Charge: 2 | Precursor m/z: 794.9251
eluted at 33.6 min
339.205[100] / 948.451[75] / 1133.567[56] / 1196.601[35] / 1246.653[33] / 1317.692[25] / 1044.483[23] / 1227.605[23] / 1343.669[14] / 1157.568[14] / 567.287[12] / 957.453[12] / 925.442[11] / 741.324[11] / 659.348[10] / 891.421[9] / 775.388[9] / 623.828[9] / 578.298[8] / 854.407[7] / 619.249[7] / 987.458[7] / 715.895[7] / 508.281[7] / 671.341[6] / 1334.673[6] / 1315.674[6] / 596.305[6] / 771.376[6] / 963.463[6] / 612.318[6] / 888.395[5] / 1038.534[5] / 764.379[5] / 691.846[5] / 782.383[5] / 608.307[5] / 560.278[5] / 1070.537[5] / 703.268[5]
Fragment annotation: y4 (508.28); y5 (671.34); y7 (891.42); y8 (948.45); y9 (1133.57); y9 2+ (567.29); y10 (1246.65); y10 2+ (623.83); y11 (1317.69); y11 2+ (659.35); y12 2+ (715.90); b11 (1196.60); b12 (1343.67); a12 (1315.67)
Putative peptide: GTLALK[Carbamidomethyl]GGYYDFVK 75%
Observed mass: 1587.836 Da

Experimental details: Species sampled: Arabidopsis thaliana. The protease here was trypsin. MS instrument: Q Exactive.